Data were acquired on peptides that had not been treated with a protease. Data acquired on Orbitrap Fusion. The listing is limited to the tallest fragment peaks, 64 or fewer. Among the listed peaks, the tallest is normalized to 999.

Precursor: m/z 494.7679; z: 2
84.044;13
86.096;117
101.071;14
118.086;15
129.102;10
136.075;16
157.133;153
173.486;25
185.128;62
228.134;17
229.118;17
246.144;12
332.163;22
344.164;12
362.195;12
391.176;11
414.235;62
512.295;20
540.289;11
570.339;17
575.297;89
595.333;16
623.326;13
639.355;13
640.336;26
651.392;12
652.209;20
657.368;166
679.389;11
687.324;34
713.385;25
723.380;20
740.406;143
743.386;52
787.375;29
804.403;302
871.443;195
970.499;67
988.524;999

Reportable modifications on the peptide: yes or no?
Yep: oxidation on M3.

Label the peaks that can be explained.
* 84.044 = Imm-Q-NH3
* 86.096 = Imm-L/I
* 101.071 = Imm-Q
* 118.086 = y1
* 157.133 = a2
* 185.128 = b2
* 228.134 = y2-H2O
* 229.118 = y2-NH3
* 246.144 = y2
* 332.163 = b3
* 391.176 = internal M[Oxidation]SR
* 414.235 = y4
* 570.339 = y5
* 575.297 = b5
* 639.355 = y6-H2O
* 640.336 = y6-NH3
* 657.368 = y6
* 679.389 = b7-CH4SO
* 740.406 = y7-CH4SO
* 743.386 = b7
* 787.375 = y7-NH3
* 804.403 = y7
* 871.443 = b8
* 988.524 = precursor

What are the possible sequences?
ALM[Oxidation]SRPAQV
Match confidence: very strong
Runners-up: -

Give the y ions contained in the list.
y1, y2, y4, y5, y6 and y7.

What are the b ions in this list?
b2, b3, b5, b7 and b8.

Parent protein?
Mitogen-activated protein kinase-binding protein 1 (MAPKBP1, O60336), residues 1121 to 1129.

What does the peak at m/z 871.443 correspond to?
mz=871.443; ion=b8; description=the first 8 residues (ALMSRPAQ), charge 1+